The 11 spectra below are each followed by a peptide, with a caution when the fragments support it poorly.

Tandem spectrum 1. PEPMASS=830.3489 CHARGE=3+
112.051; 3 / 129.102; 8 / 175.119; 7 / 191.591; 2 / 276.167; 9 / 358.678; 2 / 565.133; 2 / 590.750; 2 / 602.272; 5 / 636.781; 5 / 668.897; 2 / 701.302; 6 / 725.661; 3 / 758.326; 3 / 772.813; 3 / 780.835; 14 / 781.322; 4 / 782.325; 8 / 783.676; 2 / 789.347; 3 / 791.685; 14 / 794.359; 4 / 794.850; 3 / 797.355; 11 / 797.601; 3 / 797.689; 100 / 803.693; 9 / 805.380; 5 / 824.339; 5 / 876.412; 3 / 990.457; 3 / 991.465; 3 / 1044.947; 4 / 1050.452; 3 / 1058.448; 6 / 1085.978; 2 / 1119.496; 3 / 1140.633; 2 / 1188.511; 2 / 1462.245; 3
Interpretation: unknown
Precursor neutral mass: 2488.025 Da

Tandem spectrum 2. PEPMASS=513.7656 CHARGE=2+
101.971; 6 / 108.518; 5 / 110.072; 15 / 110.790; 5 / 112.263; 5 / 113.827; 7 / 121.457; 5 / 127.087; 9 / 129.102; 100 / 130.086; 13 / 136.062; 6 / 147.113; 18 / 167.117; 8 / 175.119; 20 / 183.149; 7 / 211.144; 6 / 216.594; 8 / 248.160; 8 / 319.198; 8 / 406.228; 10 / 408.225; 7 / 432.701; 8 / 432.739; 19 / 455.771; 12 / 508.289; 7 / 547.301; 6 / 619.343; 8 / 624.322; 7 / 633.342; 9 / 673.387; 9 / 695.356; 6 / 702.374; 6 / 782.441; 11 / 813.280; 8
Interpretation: no reliable match
Precursor neutral mass: 1025.517 Da

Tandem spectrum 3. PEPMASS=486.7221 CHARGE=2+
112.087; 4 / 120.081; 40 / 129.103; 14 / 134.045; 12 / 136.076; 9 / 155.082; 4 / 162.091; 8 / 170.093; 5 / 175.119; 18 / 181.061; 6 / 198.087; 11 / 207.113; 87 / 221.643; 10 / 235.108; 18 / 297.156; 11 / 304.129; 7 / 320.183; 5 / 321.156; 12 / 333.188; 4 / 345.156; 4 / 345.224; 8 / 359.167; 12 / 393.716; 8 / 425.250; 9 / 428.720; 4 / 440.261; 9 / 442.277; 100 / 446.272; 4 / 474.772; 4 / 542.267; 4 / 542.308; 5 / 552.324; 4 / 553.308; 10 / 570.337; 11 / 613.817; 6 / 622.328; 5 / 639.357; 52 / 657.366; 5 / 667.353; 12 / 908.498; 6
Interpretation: unidentified
Precursor neutral mass: 971.430 Da

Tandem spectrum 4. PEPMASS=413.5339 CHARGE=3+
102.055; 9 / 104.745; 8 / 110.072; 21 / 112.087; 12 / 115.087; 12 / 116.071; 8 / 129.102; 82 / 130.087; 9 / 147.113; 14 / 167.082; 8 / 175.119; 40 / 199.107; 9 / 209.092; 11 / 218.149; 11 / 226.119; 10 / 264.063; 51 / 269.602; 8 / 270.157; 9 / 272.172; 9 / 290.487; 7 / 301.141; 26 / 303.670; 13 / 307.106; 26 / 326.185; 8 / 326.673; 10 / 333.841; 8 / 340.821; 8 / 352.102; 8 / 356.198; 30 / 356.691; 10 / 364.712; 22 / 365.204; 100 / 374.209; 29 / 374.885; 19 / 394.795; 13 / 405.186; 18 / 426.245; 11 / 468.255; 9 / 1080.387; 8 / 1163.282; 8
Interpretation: none found
Precursor neutral mass: 1237.580 Da

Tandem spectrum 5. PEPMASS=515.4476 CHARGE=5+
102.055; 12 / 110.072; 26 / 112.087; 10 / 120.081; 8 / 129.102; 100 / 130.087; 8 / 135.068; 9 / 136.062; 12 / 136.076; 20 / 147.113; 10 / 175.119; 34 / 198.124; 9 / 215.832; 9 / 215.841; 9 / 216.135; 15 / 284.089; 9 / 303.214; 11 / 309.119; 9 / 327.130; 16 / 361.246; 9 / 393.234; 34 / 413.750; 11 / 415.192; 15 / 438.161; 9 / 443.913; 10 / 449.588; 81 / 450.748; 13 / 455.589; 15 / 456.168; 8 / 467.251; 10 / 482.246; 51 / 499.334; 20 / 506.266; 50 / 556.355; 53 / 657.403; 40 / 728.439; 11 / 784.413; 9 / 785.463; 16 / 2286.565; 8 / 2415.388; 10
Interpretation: unidentified
Precursor neutral mass: 2572.202 Da

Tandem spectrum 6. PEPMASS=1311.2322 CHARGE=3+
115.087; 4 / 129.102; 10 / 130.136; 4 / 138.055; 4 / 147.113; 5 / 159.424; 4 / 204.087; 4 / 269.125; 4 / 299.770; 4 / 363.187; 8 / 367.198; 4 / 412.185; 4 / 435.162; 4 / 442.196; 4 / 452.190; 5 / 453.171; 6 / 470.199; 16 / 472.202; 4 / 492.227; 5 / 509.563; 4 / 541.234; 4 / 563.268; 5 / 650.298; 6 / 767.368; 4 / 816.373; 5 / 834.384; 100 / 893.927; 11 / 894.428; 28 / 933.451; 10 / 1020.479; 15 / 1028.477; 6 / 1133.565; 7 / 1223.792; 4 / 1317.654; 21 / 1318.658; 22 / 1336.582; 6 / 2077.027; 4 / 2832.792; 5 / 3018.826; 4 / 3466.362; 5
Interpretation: not identified
Precursor neutral mass: 3930.675 Da

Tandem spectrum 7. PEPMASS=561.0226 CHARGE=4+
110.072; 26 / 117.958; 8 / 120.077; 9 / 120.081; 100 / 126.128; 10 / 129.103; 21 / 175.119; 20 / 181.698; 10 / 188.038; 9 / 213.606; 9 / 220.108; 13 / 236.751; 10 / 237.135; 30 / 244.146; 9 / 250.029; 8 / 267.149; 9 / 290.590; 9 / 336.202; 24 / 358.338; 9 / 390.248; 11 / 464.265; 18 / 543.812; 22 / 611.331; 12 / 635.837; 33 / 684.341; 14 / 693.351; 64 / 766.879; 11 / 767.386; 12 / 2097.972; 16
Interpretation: VHVQFFDDS(ph)PTRGWVSKR (confidence 98%)
From protein: DNA mismatch repair protein Msh6 (MSH6, P52701)
Taxon: Homo sapiens
Precursor neutral mass: 2240.061 Da
Peak identities: 175.12: y1 +R, 390.25: y3 +SK, 543.81: y9++, 237.14: b2 +VH, 336.20: b3 +V, 464.27: b4 +Q, 611.33: b5 +F, 635.84: y11-H3PO4++, 693.35: y12-H3PO4++, 766.88: y13-H3PO4++, 110.07: imm. H, 120.08: imm. F, 767.39: y13-H3PO4++ isotope

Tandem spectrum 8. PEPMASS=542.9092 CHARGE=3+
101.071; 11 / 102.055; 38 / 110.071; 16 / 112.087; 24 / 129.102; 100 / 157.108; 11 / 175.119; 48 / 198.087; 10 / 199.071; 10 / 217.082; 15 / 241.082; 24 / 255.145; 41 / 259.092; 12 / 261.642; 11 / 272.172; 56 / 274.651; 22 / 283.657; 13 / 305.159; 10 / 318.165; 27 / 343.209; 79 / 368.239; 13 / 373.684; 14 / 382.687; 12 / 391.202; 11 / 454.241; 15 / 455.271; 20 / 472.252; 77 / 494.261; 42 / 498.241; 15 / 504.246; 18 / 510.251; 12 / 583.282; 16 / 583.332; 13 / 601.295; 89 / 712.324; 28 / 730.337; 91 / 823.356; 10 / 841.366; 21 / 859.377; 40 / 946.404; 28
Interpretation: RKT(ph)SQSEEEEAPR (confidence 55%) or RKTS(ph)QSEEEEAPR (confidence 40%)
Same sequence; the site is what is uncertain.
From protein: [F-actin]-monooxygenase MICAL3 (MICAL3, Q7RTP6)
Taxon: Homo sapiens
Precursor neutral mass: 1625.706 Da
Peak identities for the first candidate: 175.12: y1 +R, 272.17: y2 +P, 343.21: y3 +A, 472.25: y4 +E, 601.30: y5 +E, 730.34: y6 +E, 859.38: y7 +E, 946.40: y8 +S, 157.11: y1-H2O, 255.15: y2-NH3, 454.24: y4-H2O, 583.28: y5-H2O, 712.32: y6-H2O, 841.37: y7-H2O, 368.24: b3-H3PO4, 455.27: b4-H3PO4, 583.33: b5-H3PO4, 510.25: precursor-H3PO4+++, 199.07: internal-SE-H2O, 217.08: internal-SE, 241.08: internal-EE-H2O, 259.09: internal-EE, 101.07: imm. Q, 102.06: imm. E, 112.09: imm. R-NH3

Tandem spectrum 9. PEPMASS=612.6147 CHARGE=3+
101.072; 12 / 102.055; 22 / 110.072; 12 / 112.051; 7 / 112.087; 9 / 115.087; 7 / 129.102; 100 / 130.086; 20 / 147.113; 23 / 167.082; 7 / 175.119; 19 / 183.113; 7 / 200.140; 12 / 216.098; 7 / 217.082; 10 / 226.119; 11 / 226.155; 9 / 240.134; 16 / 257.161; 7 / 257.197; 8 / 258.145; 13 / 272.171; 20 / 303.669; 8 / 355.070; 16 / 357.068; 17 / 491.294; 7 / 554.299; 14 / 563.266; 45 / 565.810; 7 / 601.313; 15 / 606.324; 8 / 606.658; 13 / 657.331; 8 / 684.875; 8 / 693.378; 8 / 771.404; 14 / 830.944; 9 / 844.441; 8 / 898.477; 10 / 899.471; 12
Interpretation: no reliable match
Precursor neutral mass: 1834.822 Da

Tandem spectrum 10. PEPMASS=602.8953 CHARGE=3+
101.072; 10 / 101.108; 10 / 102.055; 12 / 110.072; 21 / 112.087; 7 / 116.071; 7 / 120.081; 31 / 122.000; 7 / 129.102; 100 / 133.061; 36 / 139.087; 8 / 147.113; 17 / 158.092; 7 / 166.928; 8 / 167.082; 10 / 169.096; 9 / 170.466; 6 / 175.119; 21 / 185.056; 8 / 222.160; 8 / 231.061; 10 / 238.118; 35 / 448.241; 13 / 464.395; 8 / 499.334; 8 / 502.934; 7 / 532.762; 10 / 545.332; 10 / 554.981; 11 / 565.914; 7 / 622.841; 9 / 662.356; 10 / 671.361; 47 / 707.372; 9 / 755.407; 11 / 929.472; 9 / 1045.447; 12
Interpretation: unidentified
Precursor neutral mass: 1805.664 Da

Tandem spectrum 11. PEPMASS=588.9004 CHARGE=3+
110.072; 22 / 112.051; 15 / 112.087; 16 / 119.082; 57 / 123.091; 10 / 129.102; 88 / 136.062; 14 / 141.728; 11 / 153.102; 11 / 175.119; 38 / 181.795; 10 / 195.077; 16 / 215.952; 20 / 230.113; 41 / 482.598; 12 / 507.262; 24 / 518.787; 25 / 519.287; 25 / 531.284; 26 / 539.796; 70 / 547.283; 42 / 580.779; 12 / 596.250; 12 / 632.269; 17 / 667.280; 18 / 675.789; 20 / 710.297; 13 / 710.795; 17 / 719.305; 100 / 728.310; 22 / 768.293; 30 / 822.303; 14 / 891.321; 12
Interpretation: no peptide assigned
Precursor neutral mass: 1763.679 Da

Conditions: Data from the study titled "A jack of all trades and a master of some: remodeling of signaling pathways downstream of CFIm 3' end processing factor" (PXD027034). The sample was prepared from Homo sapiens. MS instrument: Q Exactive HF.